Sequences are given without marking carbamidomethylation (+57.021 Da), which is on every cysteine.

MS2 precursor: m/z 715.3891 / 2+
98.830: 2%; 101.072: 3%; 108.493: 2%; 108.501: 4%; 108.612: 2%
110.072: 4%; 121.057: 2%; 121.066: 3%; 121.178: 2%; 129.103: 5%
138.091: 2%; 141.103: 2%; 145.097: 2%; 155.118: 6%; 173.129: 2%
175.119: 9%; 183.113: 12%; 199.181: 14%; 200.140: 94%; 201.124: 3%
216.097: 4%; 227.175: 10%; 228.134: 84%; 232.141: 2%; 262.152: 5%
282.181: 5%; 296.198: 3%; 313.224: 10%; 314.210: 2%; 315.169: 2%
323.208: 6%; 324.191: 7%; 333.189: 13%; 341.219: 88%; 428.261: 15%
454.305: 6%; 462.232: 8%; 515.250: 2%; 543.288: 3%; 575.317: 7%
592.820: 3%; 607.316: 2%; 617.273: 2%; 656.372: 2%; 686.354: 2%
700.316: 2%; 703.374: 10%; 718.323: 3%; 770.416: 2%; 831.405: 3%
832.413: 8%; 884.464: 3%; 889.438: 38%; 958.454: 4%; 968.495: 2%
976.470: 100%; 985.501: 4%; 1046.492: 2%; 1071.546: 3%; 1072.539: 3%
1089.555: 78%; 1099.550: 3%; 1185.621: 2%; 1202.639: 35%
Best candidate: NLLLSGEQLEASR
Certainty: 99%
Also possible: none in contention
Formula: C60H104N18O22; Monoisotopic mass: 1428.7573 Da; Precursor error: +4.5 ppm
Fragment assignments: 101.072 = Q immonium, 173.129 = int(LS-28), 175.119 = y1, 183.113 = int(LS-18), 199.181 = int(LL-28), 200.140 = a2, 201.124 = int(LS), 227.175 = int(LL), 228.134 = b2, 262.152 = y2, 296.198 = int(LLS-18), 313.224 = a3, 314.210 = int(LLS), 323.208 = b3-18, 324.191 = b3-17, 333.189 = y3, 341.219 = b3, 454.305 = b4, 462.232 = y4, 575.317 = y5, 592.820 = y11-18^2, 686.354 = y6-17, 703.374 = y6, 832.413 = y7, 889.438 = y8, 958.454 = y9-18, 976.470 = y9, 1071.546 = y10-18, 1089.555 = y10, 1185.621 = y11-17, 1202.639 = y11

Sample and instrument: Material from Mus musculus was analysed. Experimental condition: material: brain tryptic digest; dose: 500 ng peptide injected. Digest: trypsin. Fragmentation by HCD; spectra measured on Q Exactive.